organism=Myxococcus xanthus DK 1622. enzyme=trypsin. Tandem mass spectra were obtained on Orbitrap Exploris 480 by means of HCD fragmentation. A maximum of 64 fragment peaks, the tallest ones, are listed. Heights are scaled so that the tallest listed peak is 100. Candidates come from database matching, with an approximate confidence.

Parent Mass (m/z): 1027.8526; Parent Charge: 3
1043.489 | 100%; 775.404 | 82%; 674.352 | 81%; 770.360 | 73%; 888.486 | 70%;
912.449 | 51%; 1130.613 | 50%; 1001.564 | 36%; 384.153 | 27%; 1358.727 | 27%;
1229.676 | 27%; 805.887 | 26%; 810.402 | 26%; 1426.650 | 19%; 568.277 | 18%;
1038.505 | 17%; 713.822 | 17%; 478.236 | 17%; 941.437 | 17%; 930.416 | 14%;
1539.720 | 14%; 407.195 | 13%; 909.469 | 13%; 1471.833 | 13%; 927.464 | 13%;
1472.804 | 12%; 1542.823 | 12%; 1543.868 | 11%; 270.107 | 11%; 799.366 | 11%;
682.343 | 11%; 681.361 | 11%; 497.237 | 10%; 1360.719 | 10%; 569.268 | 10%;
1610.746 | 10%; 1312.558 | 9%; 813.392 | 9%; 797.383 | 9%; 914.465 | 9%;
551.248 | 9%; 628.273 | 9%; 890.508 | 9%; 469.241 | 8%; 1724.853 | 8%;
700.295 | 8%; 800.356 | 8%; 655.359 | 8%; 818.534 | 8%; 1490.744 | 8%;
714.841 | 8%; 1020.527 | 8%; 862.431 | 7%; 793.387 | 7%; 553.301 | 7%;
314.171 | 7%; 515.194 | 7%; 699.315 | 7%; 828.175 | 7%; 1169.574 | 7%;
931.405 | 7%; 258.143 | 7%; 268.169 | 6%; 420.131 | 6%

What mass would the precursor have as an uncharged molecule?
3080.536 Da, where the mass equals 3 times (m/z − 1.00728).

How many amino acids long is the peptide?
28 residues.

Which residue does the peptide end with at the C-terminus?
K, lysine.

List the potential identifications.
LPENVEMVMPGDNIAIEVELITPVAMEK - secure, 98%

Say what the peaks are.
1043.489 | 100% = b9; 775.404 | 82% = y7; 674.352 | 81% = y6; 770.360 | 73% = unknown; 888.486 | 70% = y8;
912.449 | 51% = b8; 1130.613 | 50% = y10; 1001.564 | 36% = y9; 384.153 | 27% = internal PGDN; 1358.727 | 27% = y12;
1229.676 | 27% = y11; 805.887 | 26% = unknown; 810.402 | 26% = unknown; 1426.650 | 19% = b13; 568.277 | 18% = unknown;
1038.505 | 17% = unknown; 713.822 | 17% = unknown; 478.236 | 17% = y4; 941.437 | 17% = unknown; 930.416 | 14% = unknown;
1539.720 | 14% = b14; 407.195 | 13% = y3; 909.469 | 13% = unknown; 1471.833 | 13% = y13; 927.464 | 13% = unknown;
1472.804 | 12% = unknown; 1542.823 | 12% = y14; 1543.868 | 11% = unknown; 270.107 | 11% = internal PGD; 799.366 | 11% = unknown;
682.343 | 11% = b6; 681.361 | 11% = unknown; 497.237 | 10% = internal PGDNI; 1360.719 | 10% = unknown; 569.268 | 10% = unknown;
1610.746 | 10% = b15; 1312.558 | 9% = unknown; 813.392 | 9% = b7; 797.383 | 9% = unknown; 914.465 | 9% = unknown;
551.248 | 9% = unknown; 628.273 | 9% = unknown; 890.508 | 9% = unknown; 469.241 | 8% = unknown; 1724.853 | 8% = unknown;
700.295 | 8% = internal PENVEM; 800.356 | 8% = unknown; 655.359 | 8% = unknown; 818.534 | 8% = unknown; 1490.744 | 8% = unknown;
714.841 | 8% = unknown; 1020.527 | 8% = unknown; 862.431 | 7% = unknown; 793.387 | 7% = unknown; 553.301 | 7% = b5;
314.171 | 7% = internal AIE; 515.194 | 7% = unknown; 699.315 | 7% = unknown; 828.175 | 7% = unknown; 1169.574 | 7% = unknown;
931.405 | 7% = unknown; 258.143 | 7% = y2-H2O; 268.169 | 6% = unknown; 420.131 | 6% = unknown